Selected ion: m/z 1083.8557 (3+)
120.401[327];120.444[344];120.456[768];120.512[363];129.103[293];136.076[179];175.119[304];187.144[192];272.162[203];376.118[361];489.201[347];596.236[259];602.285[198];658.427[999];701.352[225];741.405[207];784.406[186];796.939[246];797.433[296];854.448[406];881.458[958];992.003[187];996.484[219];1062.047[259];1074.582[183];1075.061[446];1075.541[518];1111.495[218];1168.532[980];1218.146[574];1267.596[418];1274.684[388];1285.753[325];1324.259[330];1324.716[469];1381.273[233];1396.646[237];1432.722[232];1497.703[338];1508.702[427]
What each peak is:
| m/z | ion |
|---|---|
| 1168.532 | y10 |
| 881.458 | y7 |
| 1267.596 | y11 |
| 1274.684 | b11 |
| 1497.703 | y13 |
| 175.119 | y1 |
| 1396.646 | y12 |
| 996.484 | y8 |
| 1111.495 | y9 |
| 992.003 | b16++ |
| 784.406 | y6 |
| 136.076 | imm. Y |
Match: YAEKLAEKLDLEYWTEVGDDPFYLEGR (highly likely, 90%)
Mods: none
Calculated monoisotopic mass: 3248.5554 Da
Matched intensity: 32%
Bonds covered: 10 of 26
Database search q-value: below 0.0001
Source protein: Type-2 serine--tRNA ligase (serS, O30520)
Protein's organism: Methanococcus maripaludis
Order not fixed by the main ion series: Y1-L11, E12-W14, F22-G26

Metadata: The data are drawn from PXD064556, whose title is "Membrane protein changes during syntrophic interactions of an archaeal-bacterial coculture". Species listed for the study: Nitratidesulfovibrio vulgaris str. Hildenborough and Methanococcus maripaludis S2. Protease: trypsin. Spectra were recorded on Orbitrap Exploris 480 using HCD fragmentation.